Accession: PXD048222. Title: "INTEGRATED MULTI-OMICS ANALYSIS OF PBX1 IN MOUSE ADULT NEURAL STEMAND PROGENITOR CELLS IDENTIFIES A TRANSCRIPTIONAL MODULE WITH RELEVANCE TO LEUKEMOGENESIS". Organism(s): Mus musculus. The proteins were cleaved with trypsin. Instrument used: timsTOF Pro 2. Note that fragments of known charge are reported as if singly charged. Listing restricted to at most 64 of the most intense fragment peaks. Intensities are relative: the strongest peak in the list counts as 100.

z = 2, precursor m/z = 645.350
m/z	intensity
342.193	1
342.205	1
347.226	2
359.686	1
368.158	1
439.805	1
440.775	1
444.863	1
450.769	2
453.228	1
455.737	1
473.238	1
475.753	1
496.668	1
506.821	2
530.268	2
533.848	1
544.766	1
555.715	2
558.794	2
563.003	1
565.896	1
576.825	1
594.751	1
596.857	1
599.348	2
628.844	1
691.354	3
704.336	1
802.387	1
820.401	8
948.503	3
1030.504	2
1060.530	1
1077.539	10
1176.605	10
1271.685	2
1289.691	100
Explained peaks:
347.23  y3
691.35  y6
820.40  y7
948.50  y8
1077.54  y9
1176.61  y10
342.21  b3
599.35  b5
1030.50  b9
802.39  y7-H2O
1060.53  y9-NH3
530.27  y9-H2O 2+
1289.69  parent
Candidate peptides:
1. LVEKESQESLK (99%)
Modifications: none
Elemental formula: C55H96N14O21
Share of listed intensity explained: 81%
Bonds covered: 7 of 10
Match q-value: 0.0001
Protein: Nestin (Nes, Q6P5H2)
Residues: 808-818
Precursor neutral mass: 1288.685 Da
Residues the ladder does not order: S6-E8, L10-K11